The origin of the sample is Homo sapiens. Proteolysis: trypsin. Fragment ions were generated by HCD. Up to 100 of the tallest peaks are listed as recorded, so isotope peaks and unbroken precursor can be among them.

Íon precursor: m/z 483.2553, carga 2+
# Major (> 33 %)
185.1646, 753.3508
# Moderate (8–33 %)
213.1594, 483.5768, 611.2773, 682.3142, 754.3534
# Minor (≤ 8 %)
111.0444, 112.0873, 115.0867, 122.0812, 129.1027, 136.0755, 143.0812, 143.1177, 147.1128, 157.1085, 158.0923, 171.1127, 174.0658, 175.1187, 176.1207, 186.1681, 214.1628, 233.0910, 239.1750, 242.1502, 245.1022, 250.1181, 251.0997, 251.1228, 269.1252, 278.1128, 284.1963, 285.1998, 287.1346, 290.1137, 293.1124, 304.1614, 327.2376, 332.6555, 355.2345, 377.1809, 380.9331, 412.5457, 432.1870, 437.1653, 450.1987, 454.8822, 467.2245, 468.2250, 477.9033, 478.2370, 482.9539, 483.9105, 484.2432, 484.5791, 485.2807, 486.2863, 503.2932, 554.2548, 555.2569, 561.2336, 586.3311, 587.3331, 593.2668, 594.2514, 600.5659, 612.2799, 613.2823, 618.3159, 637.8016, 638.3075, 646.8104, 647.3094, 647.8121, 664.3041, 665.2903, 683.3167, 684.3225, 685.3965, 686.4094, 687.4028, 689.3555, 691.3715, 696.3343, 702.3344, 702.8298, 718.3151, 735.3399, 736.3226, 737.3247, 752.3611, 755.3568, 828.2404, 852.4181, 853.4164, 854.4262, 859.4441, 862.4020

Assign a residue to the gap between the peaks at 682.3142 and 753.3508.
The interval measures 71.0366 and matches alanine (A), residue mass 71.0371.

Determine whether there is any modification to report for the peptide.
Yes, it has deamidation on Q8.

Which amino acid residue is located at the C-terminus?
Arginine (R)

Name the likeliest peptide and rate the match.
LVAAGSYQ(+0.98)R 0.99

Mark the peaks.
112.0873 → imm(R-NH3)
115.0867 → internal-AA-CO
136.0755 → imm(Y)
143.0812 → internal-AA
143.1177 → internal-VA-CO
157.1085 → y1-H2O
158.0923 → y1-NH3
171.1127 → internal-VA
175.1187 → y1
176.1207 → y1 iso1
185.1646 → a2
186.1681 → a2 iso1
213.1594 → b2
214.1628 → b2 iso1
233.0910 → internal-SY-H2O
242.1502 → internal-VAA
251.0997 → internal-SY
284.1963 → b3
285.1998 → b3 iso1
287.1346 → y2-NH3
293.1124 → internal-YQ(+0.98)
304.1614 → y2
327.2376 → a4
332.6555 → y6-H2O++
355.2345 → b4
377.1809 → y7++
437.1653 → internal-GSYQ(+0.98)
450.1987 → y3-NH3
467.2245 → y3
468.2250 → y3 iso1
554.2548 → y4
555.2569 → y4 iso1
593.2668 → y5-H2O
594.2514 → y5-NH3
611.2773 → y5
612.2799 → y5 iso1
613.2823 → y5 iso2
664.3041 → y6-H2O
665.2903 → y6-NH3
682.3142 → y6
683.3167 → y6 iso1
684.3225 → y6 iso2
735.3399 → y7-H2O
736.3226 → y7-NH3
737.3247 → y7-NH3 iso1
753.3508 → y7
754.3534 → y7 iso1
755.3568 → y7 iso2
852.4181 → y8
853.4164 → y8 iso1
854.4262 → y8 iso2

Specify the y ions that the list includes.
y1, y2, y3, y4, y5, y6, y7 and y8.

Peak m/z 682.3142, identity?
m/z 682.3142 is identified as y6, representing the last 6 residues (AGSYQR), charge 1+.